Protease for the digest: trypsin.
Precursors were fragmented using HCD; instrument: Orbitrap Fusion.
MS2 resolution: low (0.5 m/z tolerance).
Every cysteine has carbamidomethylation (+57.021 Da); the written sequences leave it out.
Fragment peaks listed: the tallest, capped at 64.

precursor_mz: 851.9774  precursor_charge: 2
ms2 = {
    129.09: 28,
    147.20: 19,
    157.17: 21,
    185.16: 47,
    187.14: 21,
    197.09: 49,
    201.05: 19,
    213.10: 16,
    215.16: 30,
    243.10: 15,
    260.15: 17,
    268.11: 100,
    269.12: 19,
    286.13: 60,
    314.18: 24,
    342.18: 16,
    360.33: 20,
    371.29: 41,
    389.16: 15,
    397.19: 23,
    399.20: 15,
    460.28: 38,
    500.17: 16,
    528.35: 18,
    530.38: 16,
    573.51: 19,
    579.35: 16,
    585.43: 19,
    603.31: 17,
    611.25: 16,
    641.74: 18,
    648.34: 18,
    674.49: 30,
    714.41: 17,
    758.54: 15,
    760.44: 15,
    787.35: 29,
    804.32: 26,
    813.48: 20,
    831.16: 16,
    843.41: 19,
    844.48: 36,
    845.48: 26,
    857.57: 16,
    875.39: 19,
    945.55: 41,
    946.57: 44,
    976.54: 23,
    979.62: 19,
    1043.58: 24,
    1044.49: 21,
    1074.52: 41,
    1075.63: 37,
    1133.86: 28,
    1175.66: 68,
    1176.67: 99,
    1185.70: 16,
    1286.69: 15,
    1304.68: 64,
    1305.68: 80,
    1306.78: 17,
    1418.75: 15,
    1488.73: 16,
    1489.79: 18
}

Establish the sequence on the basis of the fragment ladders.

The precursor has m/z 851.9774 and charge 2+, which gives a neutral mass of 1701.940 Da.

y ladder (C-terminus first), start = water + proton (19.018):
y1 147.20: +128.18 = K/Q
y2 260.15: +112.95 = L/I
y3 389.16: +129.01 = E
y4 460.28: +71.12 = A
y6 674.49: +214.21 = maybe D + V, or L/I + T; order not shown
y7 787.35: +112.86 = L/I
y8 844.48: +57.13 = G
y9 945.55: +101.07 = T
y10 1074.52: +128.97 = E
y11 1175.66: +101.14 = T
y12 1304.68: +129.02 = E
y14 1488.73: +184.05 = maybe A + L/I, or P + S; order not shown
What remains between the final y ion and the whole peptide (MH+)? 214.22 = maybe D + V, or L/I + T; order not shown

Stepping through the b ions from the N-terminus, beginning from a proton (1.007):
b2 215.16: +214.15 = maybe D + V, or L/I + T; order not shown
b3 286.13: +70.97 = A
b4 399.20: +113.07 = L/I
b5 528.35: +129.15 = E

Putting the steps together: (214.15 Da)ALETETGL(214.21 Da)AEL(K/Q). This is not a full sequence. Mass does not tell L from I, so L stands for either.

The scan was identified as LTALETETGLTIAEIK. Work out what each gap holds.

214.15 = LT (calculated 214.132)
214.21 = TI (calculated 214.132)
Whole peptide: calculated 1701.940 Da, measured 1701.940.

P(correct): 99%
Ions assigned:
129.09	y1-18
147.20	y1
187.14	a2
197.09	b2-18
215.16	b2
243.10	y2-17
260.15	y2
268.11	b3-18
286.13	b3
371.29	a4
389.16	y3
399.20	b4
460.28	y4
528.35	b5
579.35	y11-18^2+
611.25	b6-18
674.49	y6
787.35	y7
844.48	y8
945.55	y9
1074.52	y10
1175.66	y11
1286.69	y12-18 or a13
1304.68	y12
1488.73	y14
1489.79	y14 13C